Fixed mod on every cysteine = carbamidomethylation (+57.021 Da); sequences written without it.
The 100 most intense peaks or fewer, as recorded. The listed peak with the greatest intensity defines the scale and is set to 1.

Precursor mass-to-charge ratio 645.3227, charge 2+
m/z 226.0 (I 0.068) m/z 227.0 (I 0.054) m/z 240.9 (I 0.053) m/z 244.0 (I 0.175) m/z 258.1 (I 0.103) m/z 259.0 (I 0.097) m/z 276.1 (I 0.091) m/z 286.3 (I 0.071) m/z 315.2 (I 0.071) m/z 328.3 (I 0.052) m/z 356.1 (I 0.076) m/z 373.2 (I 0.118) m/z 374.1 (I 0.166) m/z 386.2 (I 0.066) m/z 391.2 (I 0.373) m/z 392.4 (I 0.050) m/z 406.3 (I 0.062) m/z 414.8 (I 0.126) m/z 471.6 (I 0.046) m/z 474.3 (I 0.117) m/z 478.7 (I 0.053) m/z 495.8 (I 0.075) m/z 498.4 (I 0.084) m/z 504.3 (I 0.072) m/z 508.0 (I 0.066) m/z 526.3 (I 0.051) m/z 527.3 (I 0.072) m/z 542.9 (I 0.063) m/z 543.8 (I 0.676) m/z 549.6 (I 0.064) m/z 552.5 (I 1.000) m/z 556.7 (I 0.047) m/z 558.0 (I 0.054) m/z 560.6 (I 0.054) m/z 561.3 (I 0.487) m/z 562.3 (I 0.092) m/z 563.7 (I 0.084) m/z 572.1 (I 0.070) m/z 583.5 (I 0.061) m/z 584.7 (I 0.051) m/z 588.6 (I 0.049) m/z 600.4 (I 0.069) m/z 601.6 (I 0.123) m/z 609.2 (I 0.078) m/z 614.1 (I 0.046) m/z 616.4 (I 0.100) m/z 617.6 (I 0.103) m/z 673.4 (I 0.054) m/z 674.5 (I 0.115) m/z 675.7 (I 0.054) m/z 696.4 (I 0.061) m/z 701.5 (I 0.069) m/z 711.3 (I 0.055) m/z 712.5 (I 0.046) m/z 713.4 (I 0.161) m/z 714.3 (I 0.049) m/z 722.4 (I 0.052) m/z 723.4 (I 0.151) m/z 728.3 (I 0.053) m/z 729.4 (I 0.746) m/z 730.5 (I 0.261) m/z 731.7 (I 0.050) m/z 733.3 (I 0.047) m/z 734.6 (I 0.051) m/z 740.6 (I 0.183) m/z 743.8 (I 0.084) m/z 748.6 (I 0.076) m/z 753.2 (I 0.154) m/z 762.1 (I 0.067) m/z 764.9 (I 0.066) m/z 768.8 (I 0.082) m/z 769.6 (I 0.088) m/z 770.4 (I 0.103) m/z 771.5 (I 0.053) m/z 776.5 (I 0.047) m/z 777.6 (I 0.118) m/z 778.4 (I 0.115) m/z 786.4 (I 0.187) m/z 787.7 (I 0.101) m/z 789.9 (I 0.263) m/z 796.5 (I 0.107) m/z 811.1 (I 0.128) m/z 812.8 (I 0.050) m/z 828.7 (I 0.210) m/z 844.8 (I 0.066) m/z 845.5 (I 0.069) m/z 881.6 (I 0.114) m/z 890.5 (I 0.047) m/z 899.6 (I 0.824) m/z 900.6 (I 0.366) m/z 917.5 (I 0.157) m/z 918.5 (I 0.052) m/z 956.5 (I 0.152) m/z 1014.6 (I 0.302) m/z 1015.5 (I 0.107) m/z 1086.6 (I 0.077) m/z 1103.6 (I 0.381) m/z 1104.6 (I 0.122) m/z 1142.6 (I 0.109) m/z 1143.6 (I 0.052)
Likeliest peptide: SVWKDIGLDQE (almost certain)
Precursor error: +0.7 ppm; Explained intensity: 49%; Bond coverage: 8 of 10; From protein: MICOS complex subunit mic60 (mic60, O59725); Location: 185-195; Precursor neutral mass: 1288.631 Da; Residues the ladder does not order: S1-V2, K4-D5
Peak assignments: 276.1 y2, 373.2 b3, 374.1 y3-NH3, 391.2 y3, 504.3 y4, 552.5 y9++, 561.3 y5, 562.3 y5 isotope, 616.4 b5, 701.5 a6, 729.4 b6, 730.5 b6 isotope, 786.4 b7, 881.6 b8-H2O, 899.6 b8, 900.6 b8 isotope, 917.5 y8, 918.5 y8 isotope, 1014.6 b9, 1015.5 b9 isotope, 1086.6 y9-NH3, 1103.6 y9, 1104.6 y9 isotope, 1142.6 b10, 1143.6 b10 isotope

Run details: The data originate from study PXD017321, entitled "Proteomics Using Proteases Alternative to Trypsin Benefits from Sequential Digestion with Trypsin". Taxon: Schizosaccharomyces pombe OY26. For these measurements the instrument was LTQ Orbitrap Elite and fragmentation was done by CID. Fragment m/z values are accurate only to about 0.5.